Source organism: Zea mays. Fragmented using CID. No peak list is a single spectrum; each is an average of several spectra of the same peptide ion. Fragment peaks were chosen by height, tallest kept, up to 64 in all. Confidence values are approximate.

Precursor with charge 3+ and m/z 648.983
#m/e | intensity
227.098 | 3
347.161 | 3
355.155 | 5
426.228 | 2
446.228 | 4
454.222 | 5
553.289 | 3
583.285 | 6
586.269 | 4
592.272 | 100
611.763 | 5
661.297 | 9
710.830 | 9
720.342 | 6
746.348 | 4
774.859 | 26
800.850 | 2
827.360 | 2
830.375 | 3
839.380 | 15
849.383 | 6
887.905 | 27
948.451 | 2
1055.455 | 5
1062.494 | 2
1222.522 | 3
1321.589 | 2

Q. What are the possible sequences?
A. GIPEGAVVC(cam)NVEHHVGDR 0.99

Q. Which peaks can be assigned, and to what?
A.
y_3: 347.161
y_4: 446.228
y_5: 583.285
y_6: 720.342
y_7: 849.383
y_8: 948.451
y_9: 1062.494
y_10: 1222.522
y_10(2+): 611.763
y_11: 1321.589
y_11(2+): 661.297
y_12(2+): 710.830
y_13(2+): 746.348
y_14(2+): 774.859
y_15(2+): 839.380
y_16(2+): 887.905
y_16(3+): 592.272
b_5: 454.222
y_15-H2O(2+): 830.375
a_5: 426.228
PE internal: 227.098
PEGA internal: 355.155
PEGAVV internal: 553.289